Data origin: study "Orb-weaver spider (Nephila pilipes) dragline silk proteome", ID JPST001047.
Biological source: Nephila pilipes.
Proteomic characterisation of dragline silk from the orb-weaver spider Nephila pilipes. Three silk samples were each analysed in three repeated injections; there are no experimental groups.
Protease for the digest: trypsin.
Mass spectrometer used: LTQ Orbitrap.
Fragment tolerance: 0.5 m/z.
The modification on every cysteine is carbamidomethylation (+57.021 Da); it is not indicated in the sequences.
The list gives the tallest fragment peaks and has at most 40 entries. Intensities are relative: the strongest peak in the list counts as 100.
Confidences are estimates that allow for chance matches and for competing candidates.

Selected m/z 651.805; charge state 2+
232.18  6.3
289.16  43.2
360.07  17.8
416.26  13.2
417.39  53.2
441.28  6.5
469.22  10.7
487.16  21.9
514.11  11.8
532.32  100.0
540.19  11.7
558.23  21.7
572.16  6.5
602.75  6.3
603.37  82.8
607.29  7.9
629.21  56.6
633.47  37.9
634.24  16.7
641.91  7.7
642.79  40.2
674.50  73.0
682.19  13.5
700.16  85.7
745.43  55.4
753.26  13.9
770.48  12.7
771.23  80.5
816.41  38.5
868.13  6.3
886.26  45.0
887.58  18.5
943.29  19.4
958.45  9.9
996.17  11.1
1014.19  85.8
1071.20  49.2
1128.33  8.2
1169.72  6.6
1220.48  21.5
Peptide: SDAAAAAAAADGAGGR, 99%
Intensity explained: 85%
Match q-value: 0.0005
Taxon: Nephila pilipes
Residues the ladder does not order: S1-A4
Assignments:
232.18,y2
289.16,y3
360.07,y4
416.26,b5
417.39,y5
469.22,b6-H2O
487.16,b6
514.11,y6-H2O
532.32,y6
540.19,b7-H2O
558.23,b7
603.37,y7
629.21,b8
642.79,prec-H2O++
674.50,y8
682.19,b9-H2O
700.16,b9
745.43,y9
753.26,b10-H2O
771.23,b10
816.41,y10
868.13,b11-H2O
886.26,b11
887.58,y11
943.29,b12
958.45,y12
1014.19,b13
1128.33,b15